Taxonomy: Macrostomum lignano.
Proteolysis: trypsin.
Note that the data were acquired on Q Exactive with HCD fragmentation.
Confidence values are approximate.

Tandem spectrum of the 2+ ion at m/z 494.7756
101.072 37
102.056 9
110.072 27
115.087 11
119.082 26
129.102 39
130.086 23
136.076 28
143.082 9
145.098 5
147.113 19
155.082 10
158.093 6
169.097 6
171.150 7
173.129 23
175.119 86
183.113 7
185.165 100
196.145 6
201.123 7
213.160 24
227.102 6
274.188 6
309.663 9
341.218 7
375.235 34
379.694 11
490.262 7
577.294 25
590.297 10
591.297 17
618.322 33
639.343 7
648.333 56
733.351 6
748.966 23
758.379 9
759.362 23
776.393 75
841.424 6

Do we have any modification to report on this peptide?
No, nothing to report.

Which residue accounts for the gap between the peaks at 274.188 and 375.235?
Gap 101.047: threonine (T), residue mass 101.048.

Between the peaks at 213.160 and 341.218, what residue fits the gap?
Gap 128.058: glutamine (Q), residue mass 128.059.

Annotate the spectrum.
y(1) 175.119, y(2) 274.188, y(3) 375.235, y(4) 490.262, y(5) 577.294, y(6) 648.333, y(7) 776.393, b(2) 213.160, b(3) 341.218, y(1)-NH3 158.093, y(7)-H2O 758.379, y(7)-NH3 759.362, y(7)-H2O 2+ 379.694, a(2) 185.165, int(TV-CO) 173.129, int(TV-H2O) 183.113, int(TV) 201.123, imm(Q) 101.072

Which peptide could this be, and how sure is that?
{"LVQASDTVR": 0.99}

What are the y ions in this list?
y1, y2, y3, y4, y5, y6 and y7.

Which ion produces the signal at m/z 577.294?
For m/z 577.294, the assignment is y(5): the last 5 residues (SDTVR), charge 1+.